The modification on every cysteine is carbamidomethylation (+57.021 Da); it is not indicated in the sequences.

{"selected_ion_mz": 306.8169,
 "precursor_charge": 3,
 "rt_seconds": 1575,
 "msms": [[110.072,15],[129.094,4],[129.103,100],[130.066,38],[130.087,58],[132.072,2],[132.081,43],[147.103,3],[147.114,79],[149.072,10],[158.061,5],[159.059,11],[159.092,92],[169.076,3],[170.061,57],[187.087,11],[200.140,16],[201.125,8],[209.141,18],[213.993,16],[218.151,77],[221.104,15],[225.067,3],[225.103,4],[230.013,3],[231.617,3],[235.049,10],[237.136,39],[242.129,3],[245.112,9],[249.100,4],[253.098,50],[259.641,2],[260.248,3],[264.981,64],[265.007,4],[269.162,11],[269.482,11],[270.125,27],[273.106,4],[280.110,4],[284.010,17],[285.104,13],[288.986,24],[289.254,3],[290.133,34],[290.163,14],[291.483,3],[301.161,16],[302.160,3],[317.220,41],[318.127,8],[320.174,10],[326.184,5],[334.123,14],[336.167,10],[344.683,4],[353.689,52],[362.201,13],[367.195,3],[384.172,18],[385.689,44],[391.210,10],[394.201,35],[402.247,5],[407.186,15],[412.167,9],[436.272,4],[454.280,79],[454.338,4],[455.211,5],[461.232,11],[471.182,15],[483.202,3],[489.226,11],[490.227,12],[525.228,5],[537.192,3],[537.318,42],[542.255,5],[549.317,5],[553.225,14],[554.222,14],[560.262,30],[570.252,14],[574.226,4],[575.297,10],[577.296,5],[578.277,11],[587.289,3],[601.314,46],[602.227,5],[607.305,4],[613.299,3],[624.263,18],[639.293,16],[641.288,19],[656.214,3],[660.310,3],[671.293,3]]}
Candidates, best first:
* MWM(ox)HVAK 0.99
Modifications: oxidation on M3
Formula: C41H63N11O9S2
Error: +4.0 ppm
Source protein: Tubulinyl-Tyr carboxypeptidase 2 (VASH2, Q86V25)
Taxon: Homo sapiens
Residues the ladder does not order: none
Ion assignments: 129.103 [y(1)-H2O], 159.092 [imm. W], 454.280 [y(4)], 147.114 [y(1)], 218.151 [y(2)], 130.087 [y(1)-NH3], 601.314 [y(5)], 385.689 [y(6)-NH3^2], 537.318 [y(5)-CH4SO], 317.220 [y(3)], 394.201 [y(6)^2], 290.133 [a(2)], 384.172 [int(M(ox)HV)], 301.161 [y(5)^2], 200.140 [y(2)-H2O], 110.072 [imm. H], 471.182 [int(WM(ox)H)], 570.252 [int(WM(ox)HV)], 362.201 [y(6)-CH4SO^2], 269.162 [y(5)-CH4SO^2], 201.125 [y(2)-NH3], 318.127 [b(2)], 455.211 [int(M(ox)HVA)], 602.227 [b(4)], 436.272 [y(4)-H2O], 574.226 [a(4)]

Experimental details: The biological source of the sample is Homo sapiens. Digestion of the proteins employed trypsin. Fragmentation method: HCD.